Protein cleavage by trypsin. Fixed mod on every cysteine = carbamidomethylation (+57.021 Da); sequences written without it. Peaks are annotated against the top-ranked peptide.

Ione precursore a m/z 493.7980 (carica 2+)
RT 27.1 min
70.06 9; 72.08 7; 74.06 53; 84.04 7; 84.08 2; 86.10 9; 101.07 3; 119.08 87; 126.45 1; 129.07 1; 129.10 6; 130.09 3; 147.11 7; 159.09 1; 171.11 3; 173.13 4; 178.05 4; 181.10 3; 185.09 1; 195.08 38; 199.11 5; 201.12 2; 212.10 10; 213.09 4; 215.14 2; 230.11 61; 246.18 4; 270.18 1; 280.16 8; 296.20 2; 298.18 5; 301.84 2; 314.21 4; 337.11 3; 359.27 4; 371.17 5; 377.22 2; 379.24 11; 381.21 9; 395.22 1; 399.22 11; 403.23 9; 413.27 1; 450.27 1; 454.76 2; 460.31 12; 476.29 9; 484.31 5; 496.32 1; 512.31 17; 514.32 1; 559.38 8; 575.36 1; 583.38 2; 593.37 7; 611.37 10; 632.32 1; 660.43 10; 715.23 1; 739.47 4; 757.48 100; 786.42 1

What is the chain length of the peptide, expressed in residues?
The peptide is 9 residues long.

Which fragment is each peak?
70.06 [Imm-P]; 72.08 [Imm-V]; 74.06 [a_1]; 84.04 [Imm-Q-NH3]; 84.08 [Imm-K-NH3]; 86.10 [Imm-L/I]; 101.07 [Imm-Q]; 129.10 [y_1-H2O]; 130.09 [y_1-NH3]; 147.11 [y_1]; 171.11 [PT-CO internal]; 173.13 [TV-CO internal]; 181.10 [PT-H2O internal]; 199.11 [PT internal]; 201.12 [TV internal]; 212.10 [b_2-H2O]; 213.09 [b_2-NH3]; 215.14 [TL internal]; 230.11 [b_2]; 246.18 [y_2]; 280.16 [PTV-H2O internal]; 296.20 [VTL-H2O internal]; 298.18 [PTV internal]; 314.21 [VTL internal]; 359.27 [y_3]; 379.24 [y_7 2+]; 399.22 [PTVT internal]; 413.27 [VTLV internal]; 460.31 [y_4]; 512.31 [PTVTL internal]; 559.38 [y_5]; 611.37 [PTVTLV internal]; 660.43 [y_6]; 739.47 [y_7-H2O]; 757.48 [y_7]

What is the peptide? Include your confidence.
TQPTVTLVK (prob. 0.99)

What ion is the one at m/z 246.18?
The peak at m/z 246.18 is the ion y_2, which here means the last 2 residues (VK), charge 1+.

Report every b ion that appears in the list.
b2.

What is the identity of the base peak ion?
mz=757.48; ion=y_7; description=the last 7 residues (PTVTLVK), charge 1+